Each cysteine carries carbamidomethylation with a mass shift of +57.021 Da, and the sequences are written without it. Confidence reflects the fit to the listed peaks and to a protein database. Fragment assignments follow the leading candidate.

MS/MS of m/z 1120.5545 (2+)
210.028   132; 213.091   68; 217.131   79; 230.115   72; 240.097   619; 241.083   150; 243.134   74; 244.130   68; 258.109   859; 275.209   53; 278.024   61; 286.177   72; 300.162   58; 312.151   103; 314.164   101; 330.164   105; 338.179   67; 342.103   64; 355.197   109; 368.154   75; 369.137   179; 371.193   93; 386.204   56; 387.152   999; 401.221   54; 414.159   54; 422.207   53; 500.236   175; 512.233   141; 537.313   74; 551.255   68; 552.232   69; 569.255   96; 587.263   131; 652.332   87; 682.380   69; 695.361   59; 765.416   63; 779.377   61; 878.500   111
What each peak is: 387.152 is b3 | 258.109 is b2 | 240.097 is b2-H2O | 500.236 is b4 | 241.083 is b2-NH3 | 512.233 is internal PDVAE | 587.263 is b5 | 878.500 is y7 | 569.255 is b5-H2O | 371.193 is internal QEI | 652.332 is y5 | 243.134 is internal EI | 230.115 is a2 | 244.130 is internal DK | 765.416 is y6 | 275.209 is y2
Peptide: [Acetyl]-SQEISYTPDVAELLDFDKK
Reliability: 0.99
Alternative assignments: n/a
Elemental formula: C100H154N22O36
Precursor error: +2.2 ppm
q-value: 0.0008
Source protein: Adenosylmethionine-8-amino-7-oxononanoate aminotransferase (BIO3, P50277)
Organism: Saccharomyces cerevisiae
Measured neutral mass: 2239.094 Da
Order not fixed by the main ion series: S1-Q2, Y6-E12, D15-D17

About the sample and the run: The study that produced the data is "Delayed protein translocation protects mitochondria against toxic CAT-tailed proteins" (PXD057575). Source species: Saccharomyces cerevisiae. Sample conditions: material: cells; treatment: GFP-Trap pull-down of NS-mtGFP; medium: SLac-Ura with 0.5% galactose; time: 20 h growth; extract: on-bead tryptic digest. The protease used was trypsin. Instrument = impact II. Fragment m/z values are singly charged equivalents where a charge could be assigned, and as recorded otherwise.